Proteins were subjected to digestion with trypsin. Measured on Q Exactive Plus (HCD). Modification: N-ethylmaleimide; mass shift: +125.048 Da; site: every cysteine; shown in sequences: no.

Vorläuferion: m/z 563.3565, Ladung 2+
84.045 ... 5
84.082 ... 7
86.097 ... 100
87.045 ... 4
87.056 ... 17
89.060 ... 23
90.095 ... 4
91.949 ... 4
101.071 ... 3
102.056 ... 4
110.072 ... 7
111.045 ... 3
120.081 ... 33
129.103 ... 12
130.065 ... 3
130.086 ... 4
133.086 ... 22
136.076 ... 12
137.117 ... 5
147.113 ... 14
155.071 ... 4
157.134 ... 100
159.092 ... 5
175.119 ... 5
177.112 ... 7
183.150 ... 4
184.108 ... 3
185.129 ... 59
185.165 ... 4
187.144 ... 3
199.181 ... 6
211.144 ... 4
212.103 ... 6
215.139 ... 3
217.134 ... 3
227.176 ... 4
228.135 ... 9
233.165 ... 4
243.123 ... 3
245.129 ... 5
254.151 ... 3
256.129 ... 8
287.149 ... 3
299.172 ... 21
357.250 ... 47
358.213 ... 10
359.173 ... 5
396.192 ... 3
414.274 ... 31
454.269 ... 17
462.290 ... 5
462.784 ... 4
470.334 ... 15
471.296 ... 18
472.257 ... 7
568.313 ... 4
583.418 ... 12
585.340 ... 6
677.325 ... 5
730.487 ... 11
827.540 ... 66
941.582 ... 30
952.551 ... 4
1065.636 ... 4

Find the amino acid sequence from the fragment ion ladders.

Precursor (2+) at m/z 563.3565: neutral mass 1124.698 Da.

y ions, from the C-terminus, starting at water plus a proton (19.018):
y1 147.113: +128.095 = K
y3 357.250: +210.137 = tentatively L/I + P, order unknown
y4 470.334: +113.084 = L/I
y5 583.418: +113.084 = L/I
y6 730.487: +147.069 = F
y7 827.540: +97.053 = P
y8 941.582: +114.042 = N
Last y -> MH+ (whole peptide): 184.12 = tentatively A + L/I, order unknown

The b-ion series, read from the N-terminus, with a start of 1.007 (one proton):
b2 185.129: +184.122 = tentatively A + L/I, order unknown
b3 299.172: +114.043 = N

That gives [184.122]NPFLL[210.137]K; these steps do not settle the rest. I and L are not distinguished.

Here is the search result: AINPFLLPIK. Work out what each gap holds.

184.122 Da is AI, whose residues add up to 184.121.
210.137 Da is PI, whose residues add up to 210.137.
Whole peptide: calculated 1124.696 Da, measured 1124.698.

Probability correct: 99%
Annotated peaks: {"84.08": "Imm-K-NH3", "86.10": "Imm-L/I", "87.06": "Imm-N", "120.08": "Imm-F", "129.10": "y1-H2O", "130.09": "y1-NH3", "147.11": "y1", "157.13": "a2", "183.15": "internal-LP-CO", "184.11": "internal-NP-CO", "185.13": "b2", "199.18": "internal-LL-CO", "211.14": "internal-LP", "212.10": "internal-NP", "217.13": "internal-PF-CO", "227.18": "internal-LL", "228.14": "internal-IN", "245.13": "internal-PF", "299.17": "b3", "357.25": "y3", "358.21": "internal-PFL", "359.17": "internal-NPF", "414.27": "y7^2", "462.78": "y8-NH3^2", "470.33": "y4", "471.30": "y8^2", "472.26": "internal-INPF", "583.42": "y5", "730.49": "y6", "827.54": "y7", "941.58": "y8"}